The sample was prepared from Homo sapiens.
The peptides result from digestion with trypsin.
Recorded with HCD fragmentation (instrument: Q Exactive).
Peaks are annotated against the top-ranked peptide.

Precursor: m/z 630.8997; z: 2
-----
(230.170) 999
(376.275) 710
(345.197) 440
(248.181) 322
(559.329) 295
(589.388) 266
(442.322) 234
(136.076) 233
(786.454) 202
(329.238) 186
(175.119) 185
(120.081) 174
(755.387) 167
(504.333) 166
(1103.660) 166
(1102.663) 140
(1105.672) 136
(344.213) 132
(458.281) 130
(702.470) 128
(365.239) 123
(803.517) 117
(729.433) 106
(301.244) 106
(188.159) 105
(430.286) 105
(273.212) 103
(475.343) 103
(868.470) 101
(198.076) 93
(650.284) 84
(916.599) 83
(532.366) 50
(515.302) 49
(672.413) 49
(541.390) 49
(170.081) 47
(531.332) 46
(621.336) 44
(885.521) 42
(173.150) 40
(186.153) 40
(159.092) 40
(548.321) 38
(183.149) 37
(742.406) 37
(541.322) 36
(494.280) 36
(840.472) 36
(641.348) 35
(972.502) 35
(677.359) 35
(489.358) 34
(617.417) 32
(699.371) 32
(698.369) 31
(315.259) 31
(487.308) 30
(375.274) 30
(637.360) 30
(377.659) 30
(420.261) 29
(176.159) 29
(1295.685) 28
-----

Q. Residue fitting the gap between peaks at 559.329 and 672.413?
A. The interval measures 113.084 and matches leucine or isoleucine (L/I), residue mass 113.084.

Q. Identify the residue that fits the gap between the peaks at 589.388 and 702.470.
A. Observed 113.082, residue mass 113.084, matched to leucine or isoleucine (L/I).

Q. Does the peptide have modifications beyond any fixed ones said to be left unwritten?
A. Yes. To be listed: a TMT 6/10/11-plex tag on the N-terminus and a TMT 6/10/11-plex tag on K8.

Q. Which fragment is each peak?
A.
* 376.275 = y1 +K[TMT6plex]
* 475.343 = y2 +V
* 532.366 = y3 +G
* 589.388 = y4 +G
* 702.470 = y5 +L
* 803.517 = y6 +T
* 916.599 = y7 +L
* 345.197 = b1 +[TMT6plex]-D
* 458.281 = b2 +L
* 559.329 = b3 +T
* 672.413 = b4 +L
* 729.433 = b5 +G
* 786.454 = b6 +G
* 885.521 = b7 +V
* 541.322 = b3-H2O
* 430.286 = a2
* 531.332 = a3
* 230.170 = intact tag

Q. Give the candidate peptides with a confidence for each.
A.
1) [TMT6plex]-DLTLGGVK[TMT6plex]: confident, 99%

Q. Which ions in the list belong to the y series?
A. y1, y2, y3, y4, y5, y6 and y7.

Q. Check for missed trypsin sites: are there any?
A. Missed cleavages: none.